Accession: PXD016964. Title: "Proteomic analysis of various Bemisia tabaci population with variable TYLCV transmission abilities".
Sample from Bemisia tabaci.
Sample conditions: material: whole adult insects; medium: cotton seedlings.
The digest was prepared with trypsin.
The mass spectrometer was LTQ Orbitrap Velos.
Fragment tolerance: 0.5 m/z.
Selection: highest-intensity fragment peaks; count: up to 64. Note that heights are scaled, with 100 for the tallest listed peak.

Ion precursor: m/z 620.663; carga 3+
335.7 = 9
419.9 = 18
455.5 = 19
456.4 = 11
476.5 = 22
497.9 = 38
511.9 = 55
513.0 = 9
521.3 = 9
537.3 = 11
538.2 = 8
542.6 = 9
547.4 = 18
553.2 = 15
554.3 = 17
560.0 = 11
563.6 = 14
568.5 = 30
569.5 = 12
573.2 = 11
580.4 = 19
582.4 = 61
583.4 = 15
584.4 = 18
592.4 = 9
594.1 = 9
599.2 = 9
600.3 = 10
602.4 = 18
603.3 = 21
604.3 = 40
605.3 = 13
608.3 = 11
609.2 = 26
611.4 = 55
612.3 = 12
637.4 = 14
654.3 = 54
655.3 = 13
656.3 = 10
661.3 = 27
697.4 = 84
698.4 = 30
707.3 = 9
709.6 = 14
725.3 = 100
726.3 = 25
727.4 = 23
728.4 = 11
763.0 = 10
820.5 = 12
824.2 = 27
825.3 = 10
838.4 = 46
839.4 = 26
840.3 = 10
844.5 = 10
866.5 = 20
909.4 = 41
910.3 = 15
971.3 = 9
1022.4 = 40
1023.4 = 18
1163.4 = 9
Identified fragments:
725.3: y6
697.4: b6
582.4: y10 2+
511.9: b9 2+
654.3: y5
838.4: y7
909.4: b8
604.3: b11 2+
1022.4: b9
698.4: b6 iso1
568.5: b10 2+
839.4: y7 iso1
726.3: y6 iso1
476.5: y8 2+
455.5: b8 2+
1023.4: b9 iso1
584.4: b5
910.3: b8 iso1
553.2: y4
655.3: y5 iso1
707.3: y6-H2O
Leading candidate: ALRDQLPDILATEC[+45.9877]KK
Estimated confidence: high
Molecular formula: C79H138N22O25S2
Share of listed intensity explained: 54%
Cleavages seen: 7 of 15
Protein match: Chemosensory protein (BEMITA_LOCUS10321, A0A9P0CCT1)
Organism: Bemisia tabaci
Measured neutral mass: 1858.967 Da
Residues whose order the peaks leave open: A1-Q5, P7-D8, E13-K16